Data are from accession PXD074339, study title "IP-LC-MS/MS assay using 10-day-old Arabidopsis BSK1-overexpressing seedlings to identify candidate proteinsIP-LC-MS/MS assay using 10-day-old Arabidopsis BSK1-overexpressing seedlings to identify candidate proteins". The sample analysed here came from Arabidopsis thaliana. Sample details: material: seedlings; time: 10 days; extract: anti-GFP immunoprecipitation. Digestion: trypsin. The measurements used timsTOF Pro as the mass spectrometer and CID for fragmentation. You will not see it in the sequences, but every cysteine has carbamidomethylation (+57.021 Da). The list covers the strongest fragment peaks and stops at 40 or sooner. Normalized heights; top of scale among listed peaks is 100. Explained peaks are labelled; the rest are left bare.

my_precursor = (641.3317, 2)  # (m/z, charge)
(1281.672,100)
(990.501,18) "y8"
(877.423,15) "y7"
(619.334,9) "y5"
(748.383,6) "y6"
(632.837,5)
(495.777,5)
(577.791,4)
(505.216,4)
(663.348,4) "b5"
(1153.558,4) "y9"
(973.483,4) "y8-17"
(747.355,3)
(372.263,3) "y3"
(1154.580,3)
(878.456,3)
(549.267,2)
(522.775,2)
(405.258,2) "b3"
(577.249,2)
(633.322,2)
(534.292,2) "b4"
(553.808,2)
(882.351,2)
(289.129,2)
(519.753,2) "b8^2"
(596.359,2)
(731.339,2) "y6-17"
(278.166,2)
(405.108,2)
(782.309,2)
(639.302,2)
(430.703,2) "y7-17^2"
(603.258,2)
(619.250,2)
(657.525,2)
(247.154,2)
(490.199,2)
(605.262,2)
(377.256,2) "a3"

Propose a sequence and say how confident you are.
KYLEESCKPK - 99%

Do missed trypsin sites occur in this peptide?
It contains 1, located after K1.

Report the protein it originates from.
Cytochrome b-c1 complex subunit 6-1, mitochondrial (QCR6-1, Q0WWE3), residues 11 to 20 (not unique: other genes encoding it, 2).